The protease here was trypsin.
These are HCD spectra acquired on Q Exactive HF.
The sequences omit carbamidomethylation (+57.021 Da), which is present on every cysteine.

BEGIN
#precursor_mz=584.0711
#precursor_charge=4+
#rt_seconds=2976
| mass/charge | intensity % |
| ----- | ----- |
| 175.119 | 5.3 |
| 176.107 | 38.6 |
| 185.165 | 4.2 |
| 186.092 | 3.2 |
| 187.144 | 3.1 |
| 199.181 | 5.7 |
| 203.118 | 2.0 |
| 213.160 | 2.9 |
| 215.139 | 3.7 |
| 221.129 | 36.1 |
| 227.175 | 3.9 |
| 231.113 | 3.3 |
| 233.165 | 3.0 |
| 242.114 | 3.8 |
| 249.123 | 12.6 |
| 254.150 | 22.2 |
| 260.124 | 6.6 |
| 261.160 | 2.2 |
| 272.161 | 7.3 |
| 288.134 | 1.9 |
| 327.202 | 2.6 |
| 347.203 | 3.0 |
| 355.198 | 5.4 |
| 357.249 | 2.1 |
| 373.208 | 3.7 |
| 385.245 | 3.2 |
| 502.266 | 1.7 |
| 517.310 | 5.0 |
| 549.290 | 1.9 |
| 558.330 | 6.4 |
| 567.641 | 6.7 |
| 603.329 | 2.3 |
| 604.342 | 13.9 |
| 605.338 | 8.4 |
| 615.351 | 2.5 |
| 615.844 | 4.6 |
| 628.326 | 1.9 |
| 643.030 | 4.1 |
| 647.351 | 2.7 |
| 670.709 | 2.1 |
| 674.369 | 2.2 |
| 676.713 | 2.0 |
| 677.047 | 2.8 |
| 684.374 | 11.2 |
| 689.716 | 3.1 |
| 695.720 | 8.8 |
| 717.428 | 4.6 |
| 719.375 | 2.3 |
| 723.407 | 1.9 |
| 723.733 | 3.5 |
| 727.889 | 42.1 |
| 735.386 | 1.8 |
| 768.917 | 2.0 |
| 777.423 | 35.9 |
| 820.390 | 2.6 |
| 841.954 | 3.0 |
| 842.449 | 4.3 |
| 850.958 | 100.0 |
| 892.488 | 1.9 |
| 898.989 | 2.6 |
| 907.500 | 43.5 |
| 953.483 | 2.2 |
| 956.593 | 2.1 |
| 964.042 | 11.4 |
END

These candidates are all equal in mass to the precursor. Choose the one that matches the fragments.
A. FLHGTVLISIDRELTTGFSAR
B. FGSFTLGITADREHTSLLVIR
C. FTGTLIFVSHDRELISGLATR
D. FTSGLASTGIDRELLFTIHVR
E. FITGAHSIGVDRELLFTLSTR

FTGTLIFVSHDRELISGLATR, labeled C. Matches (b and y ions) = 3 for A, 1 for B, 19 for C, 3 for D and 3 for E.

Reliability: secure
Fragment matches: 175.119 [y(1)]; 187.144 [int TL-CO]; 199.181 [int LI-CO]; 215.139 [int TL]; 221.129 [a(2)]; 227.175 [int LI]; 231.113 [b(2)-H2O]; 233.165 [int IF-CO]; 242.114 [int TGT-H2O]; 249.123 [b(2)]; 254.150 [int GTL-H2O]; 260.124 [int TGT]; 261.160 [int IF]; 272.161 [int GTL]; 288.134 [b(3)-H2O]; 347.203 [y(3)]; 373.208 [int TGTL]; 385.245 [int GTLI]; 502.266 [b(5)-H2O]; 517.310 [y(5)]; 558.330 [y(10)^2]; 567.641 [y(15)^3]; 604.342 [y(6)]; 605.338 [y(16)^3]; 615.351 [b(6)-H2O]; 615.844 [y(11)^2]; 643.030 [y(17)^3]; 676.713 [y(18)^3]; 677.047 [y(18)^3 iso1]; 684.374 [y(12)^2]; 695.720 [y(19)^3]; 717.428 [y(7)]; 719.375 [y(13)-NH3^2]; 727.889 [y(13)^2]; 768.917 [y(14)-NH3^2]; 777.423 [y(14)^2]; 841.954 [y(15)-H2O^2]; 842.449 [y(15)-NH3^2]; 850.958 [y(15)^2]; 898.989 [y(16)-NH3^2]; 907.500 [y(16)^2]; 964.042 [y(17)^2]